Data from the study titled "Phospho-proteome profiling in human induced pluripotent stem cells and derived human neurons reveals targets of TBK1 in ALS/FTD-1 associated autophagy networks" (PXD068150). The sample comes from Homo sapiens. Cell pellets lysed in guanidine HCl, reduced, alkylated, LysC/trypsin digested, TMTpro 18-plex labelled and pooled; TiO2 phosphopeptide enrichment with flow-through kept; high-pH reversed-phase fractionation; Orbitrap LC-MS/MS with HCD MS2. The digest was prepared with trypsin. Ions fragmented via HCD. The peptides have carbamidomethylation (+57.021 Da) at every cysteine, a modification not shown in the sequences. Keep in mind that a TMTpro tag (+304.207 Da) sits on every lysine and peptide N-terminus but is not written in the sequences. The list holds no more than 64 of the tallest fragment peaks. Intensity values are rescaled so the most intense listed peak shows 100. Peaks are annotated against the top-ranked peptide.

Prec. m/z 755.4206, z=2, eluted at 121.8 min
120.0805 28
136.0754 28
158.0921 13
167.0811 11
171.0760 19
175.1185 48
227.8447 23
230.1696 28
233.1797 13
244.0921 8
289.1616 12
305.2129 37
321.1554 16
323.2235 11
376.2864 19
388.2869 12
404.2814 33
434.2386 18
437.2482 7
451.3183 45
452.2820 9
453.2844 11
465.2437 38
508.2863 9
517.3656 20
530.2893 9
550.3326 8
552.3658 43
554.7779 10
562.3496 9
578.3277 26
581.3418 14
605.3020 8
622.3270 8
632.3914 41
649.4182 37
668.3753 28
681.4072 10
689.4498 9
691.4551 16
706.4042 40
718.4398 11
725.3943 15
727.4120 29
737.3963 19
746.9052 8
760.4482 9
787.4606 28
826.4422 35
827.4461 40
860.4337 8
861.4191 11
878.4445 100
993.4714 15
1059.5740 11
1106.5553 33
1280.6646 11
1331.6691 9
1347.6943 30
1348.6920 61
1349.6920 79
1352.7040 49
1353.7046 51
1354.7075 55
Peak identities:
m/z 175.1185: y1 +R
m/z 508.2863: y4 +GLY
m/z 622.3270: y5 +N
m/z 878.4445: y7 +QQ
m/z 993.4714: y8 +D
m/z 1106.5553: y9 +I
m/z 404.2814: b1 +V
m/z 517.3656: b2 +I
m/z 632.3914: b3 +D
m/z 760.4482: b4 +Q
m/z 1059.5740: b7 +QNG
m/z 158.0921: y1-NH3
m/z 321.1554: y2-NH3
m/z 434.2386: y3-NH3
m/z 605.3020: y5-NH3
m/z 861.4191: y7-NH3
m/z 376.2864: a1
m/z 746.9052: parent-NH3^2
m/z 136.0754: Y immonium
m/z 305.2129: intact tag
Likeliest peptide: VIDQQNGLYR (near certain)
Modified residues: only the fixed ones
Chemical formula: C60[13C]7H109N17[15N]2O20
Precursor error: -0.4 ppm
Explained intensity: 31%
Protein match: Replication protein A 70 kDa DNA-binding subunit (RPA1, P27694)
Location: 490-499
Protein's organism: Homo sapiens
Neutral mass: 1508.827 Da
Order taken from the database: L8-Y9